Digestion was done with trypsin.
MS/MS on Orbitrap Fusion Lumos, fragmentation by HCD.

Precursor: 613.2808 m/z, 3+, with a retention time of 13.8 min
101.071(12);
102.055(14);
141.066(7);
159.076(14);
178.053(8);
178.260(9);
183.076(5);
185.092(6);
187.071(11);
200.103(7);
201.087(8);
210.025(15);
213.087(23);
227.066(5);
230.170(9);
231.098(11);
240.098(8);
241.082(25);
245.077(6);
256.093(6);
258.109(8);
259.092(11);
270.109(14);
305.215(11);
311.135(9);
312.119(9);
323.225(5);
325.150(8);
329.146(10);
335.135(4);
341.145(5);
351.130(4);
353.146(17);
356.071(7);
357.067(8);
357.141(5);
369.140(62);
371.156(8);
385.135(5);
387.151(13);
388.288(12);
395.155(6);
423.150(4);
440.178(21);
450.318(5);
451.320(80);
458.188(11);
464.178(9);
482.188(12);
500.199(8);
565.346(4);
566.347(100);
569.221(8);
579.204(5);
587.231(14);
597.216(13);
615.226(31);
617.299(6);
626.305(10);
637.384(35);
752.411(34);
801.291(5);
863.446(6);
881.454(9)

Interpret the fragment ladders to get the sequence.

Precursor m/z 613.2808, charge 3+, neutral mass 1836.821 Da.

y ions: C-terminus first, starting mass water plus a proton (19.018):
y1 451.320: +432.302 = K(+304.21)
y2 566.347: +115.027 = D
y3 637.384: +71.037 = A
y4 752.411: +115.027 = D
y5 881.454: +129.043 = E
Interval from the last y ion to the full peptide (MH+): 956.37 = a stretch that the mass alone does not identify

b series | from N-terminus | start H+ (1.007):
b2 259.092: +258.085 = maybe E + E
b3 387.151: +128.059 = Q
b4 458.188: +71.037 = A
b5 587.231: +129.043 = E

Across the two ladders, b 587.231 to the complement of y 881.454: 370.15 = a stretch that the mass alone does not identify

Sequence with mass gaps: <258.085>QAE<370.15>EDADK(tmtpro).

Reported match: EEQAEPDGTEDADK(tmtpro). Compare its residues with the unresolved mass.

258.085 = EE (calculated 258.085)
370.15 = PDGT (calculated 370.149)
Peptide mass: 1836.819 Da (calculated).

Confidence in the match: 0.99
Peak assignments:
y1+ 451.320
y2+ 566.347
y3+ 637.384
y4+ 752.411
y5+ 881.454
y9++ 626.305
b2+ 259.092
b3+ 387.151
b4+ 458.188
b5+ 587.231
y5-H2O+ 863.446
y9-H2O++ 617.299
b2-H2O+ 241.082
b3-H2O+ 369.140
b4-H2O+ 440.178
b5-H2O+ 569.221
a1+ 102.055
a2+ 231.098
int. GT-H2O 141.066
int. GT 159.076
int. AE-H2O 183.076
int. PD-CO 185.092
int. DA 187.071
int. QA 200.103
int. AE 201.087
int. PD 213.087
int. ED-H2O 227.066
int. EQ-H2O 240.098
int. ED 245.077
int. EQ 258.109
int. PDG 270.109
int. EQA-H2O 311.135
int. EQA 329.146
int. PDGT 371.156
int. PDGTE 500.199
int. PDGTED 615.226
Imm-Q 101.071
cleaved tag 305.215